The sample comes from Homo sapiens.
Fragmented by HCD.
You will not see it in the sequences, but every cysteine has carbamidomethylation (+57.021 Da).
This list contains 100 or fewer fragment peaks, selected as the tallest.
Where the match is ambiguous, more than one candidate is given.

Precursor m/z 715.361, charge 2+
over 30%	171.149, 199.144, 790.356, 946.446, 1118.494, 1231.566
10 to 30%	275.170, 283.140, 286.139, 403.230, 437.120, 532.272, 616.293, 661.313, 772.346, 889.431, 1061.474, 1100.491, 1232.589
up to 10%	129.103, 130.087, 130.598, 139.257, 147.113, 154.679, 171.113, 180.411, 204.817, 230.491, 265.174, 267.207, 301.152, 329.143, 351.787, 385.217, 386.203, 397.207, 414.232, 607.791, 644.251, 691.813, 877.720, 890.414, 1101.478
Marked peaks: 147.113: y1+ +K, 275.170: y3+ +GA, 403.230: y4+ +Q, 532.272: y5+ +E, 661.313: y6+ +E, 790.356: y7+ +E, 889.431: y8+ +V, 946.446: y9+ +G, 1061.474: y10+ +D, 1118.494: y11+ +G, 616.293: y12++ +I, 199.144: b2+ +VV, 129.103: y1-H2O+, 130.087: y1-NH3+, 385.217: y4-H2O+, 386.203: y4-NH3+, 772.346: y7-H2O+, 1100.491: y11-H2O+, 1101.478: y11-NH3+, 171.149: a2+, 171.113: int IG, 286.139: int IGD, 329.143: int GDGV
Proposed sequence: VVIGDGVEEEQGAK, probability 0.99
Modified residues: none
Bonds covered: 11 of 13
Order taken from the database: G12-A13